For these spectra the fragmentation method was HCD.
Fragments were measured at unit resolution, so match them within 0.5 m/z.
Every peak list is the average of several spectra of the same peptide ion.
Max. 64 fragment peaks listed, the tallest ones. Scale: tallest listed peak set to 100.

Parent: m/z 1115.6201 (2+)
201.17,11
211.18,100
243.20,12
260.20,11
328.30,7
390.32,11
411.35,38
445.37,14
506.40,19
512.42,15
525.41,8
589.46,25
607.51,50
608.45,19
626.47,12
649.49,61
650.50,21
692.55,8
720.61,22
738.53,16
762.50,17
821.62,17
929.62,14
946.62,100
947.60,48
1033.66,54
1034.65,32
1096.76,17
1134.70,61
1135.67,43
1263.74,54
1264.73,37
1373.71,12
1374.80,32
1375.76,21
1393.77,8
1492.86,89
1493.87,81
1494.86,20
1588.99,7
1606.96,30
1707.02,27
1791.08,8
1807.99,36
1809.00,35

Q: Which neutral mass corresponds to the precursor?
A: 2229.226 Da [(m/z − 1.00728) × 2].

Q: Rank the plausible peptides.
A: LPLVTTLTQETSPSIFGNAIK
Confidence: confident

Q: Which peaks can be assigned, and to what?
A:
b2	211.18
y2-NH3	243.20
y2	260.20
y4	445.37
b5-H2O	506.40
b6-H2O	607.51
b6-H2O M+1	608.45
y6	649.49
y6 M+1	650.50
b7-H2O	720.61
b7	738.53
y7	762.50
b8-H2O	821.62
y9-NH3	929.62
y9	946.62
y9 M+1	947.60
y10	1033.66
y10 M+1	1034.65
b10	1096.76
y11	1134.70
y11 M+1	1135.67
y12	1263.74
y12 M+1	1264.73
y13-H2O	1373.71
y13-NH3	1374.80
y13-NH3 M+1	1375.76
y14	1492.86
y14 M+1	1493.87
y15-NH3	1588.99
y16	1707.02
y17-NH3	1791.08
y17	1807.99
y17 M+1	1809.00

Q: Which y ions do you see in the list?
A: y2, y4, y6, y7, y9, y10, y11, y12, y14, y16 and y17.